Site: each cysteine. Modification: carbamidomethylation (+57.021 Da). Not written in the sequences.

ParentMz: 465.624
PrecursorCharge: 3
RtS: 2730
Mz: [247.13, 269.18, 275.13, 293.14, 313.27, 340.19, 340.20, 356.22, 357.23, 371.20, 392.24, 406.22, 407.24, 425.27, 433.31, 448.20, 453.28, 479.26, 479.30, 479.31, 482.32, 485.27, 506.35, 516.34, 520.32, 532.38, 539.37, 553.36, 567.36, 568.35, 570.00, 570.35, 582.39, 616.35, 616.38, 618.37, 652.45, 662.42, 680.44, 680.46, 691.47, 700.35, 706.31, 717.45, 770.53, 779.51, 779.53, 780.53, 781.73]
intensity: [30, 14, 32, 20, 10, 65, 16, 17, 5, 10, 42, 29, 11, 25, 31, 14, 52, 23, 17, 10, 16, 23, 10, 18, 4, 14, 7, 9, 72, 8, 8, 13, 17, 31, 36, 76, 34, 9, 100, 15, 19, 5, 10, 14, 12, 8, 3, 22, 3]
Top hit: KVPLELVPIIHH
ID confidence: 90%
PTMs: none; Molecular formula: C67H111N17O15; Theoretical neutral mass: 1393.8446 Da; Share of listed intensity explained: 18%; Cleavages seen: 4 of 11; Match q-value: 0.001; Measured neutral mass: 1393.850 Da; Order not shown by the fragments: K1-L6, P8-I9
Assignments: y2 at 293.14, y3 at 406.22, y5 at 616.35, b6 at 680.44, b7 at 779.51, b6-H2O at 662.42

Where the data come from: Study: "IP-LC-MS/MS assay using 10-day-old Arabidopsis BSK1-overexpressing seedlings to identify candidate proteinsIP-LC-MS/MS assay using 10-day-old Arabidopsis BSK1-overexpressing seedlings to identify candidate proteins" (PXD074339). This one is from Arabidopsis thaliana. Experimental condition: material: seedlings; time: 10 days; extract: anti-GFP immunoprecipitation. The digestion used trypsin. Note that the data were acquired on timsTOF Pro with CID fragmentation.